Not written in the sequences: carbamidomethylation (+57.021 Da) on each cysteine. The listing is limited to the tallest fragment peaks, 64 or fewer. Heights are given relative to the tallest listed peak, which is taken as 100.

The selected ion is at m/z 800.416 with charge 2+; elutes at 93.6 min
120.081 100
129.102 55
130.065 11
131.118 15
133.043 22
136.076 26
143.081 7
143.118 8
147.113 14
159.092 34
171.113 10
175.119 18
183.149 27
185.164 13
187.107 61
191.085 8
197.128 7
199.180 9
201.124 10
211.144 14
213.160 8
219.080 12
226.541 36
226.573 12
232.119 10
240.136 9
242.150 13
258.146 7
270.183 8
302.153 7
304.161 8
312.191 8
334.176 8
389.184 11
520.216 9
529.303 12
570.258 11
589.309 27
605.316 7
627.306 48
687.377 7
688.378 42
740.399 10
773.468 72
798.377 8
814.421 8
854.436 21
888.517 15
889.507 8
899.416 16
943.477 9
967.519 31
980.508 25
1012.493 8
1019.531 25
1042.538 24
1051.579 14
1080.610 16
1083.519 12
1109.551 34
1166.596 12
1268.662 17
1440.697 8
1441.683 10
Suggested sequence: SMIGMILNLPPEER
ID confidence: 99%
Other possibilities: nothing close
Chemical formula: C69H118N18O21S2 | Explained intensity: 17% | Neutral mass: 1598.817 Da | Residues whose order the peaks leave open: S1-M2, P10-E12
Matched peaks: [(627.306, "y5"), (967.519, "y8"), (854.436, "y7"), (175.119, "y1"), (1268.662, "y11"), (1080.610, "y9"), (219.080, "b2"), (389.184, "b4"), (740.399, "y6"), (520.216, "b5"), (191.085, "a2"), (304.161, "y2")]

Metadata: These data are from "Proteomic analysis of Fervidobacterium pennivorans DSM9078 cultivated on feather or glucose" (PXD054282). The sample comes from Fervidobacterium pennivorans DSM 9078. Conditions of this sample: strain: DSM 9078; genome: CP003260. Proteins were proteolysed with trypsin. For these measurements the instrument was Orbitrap Exploris 480.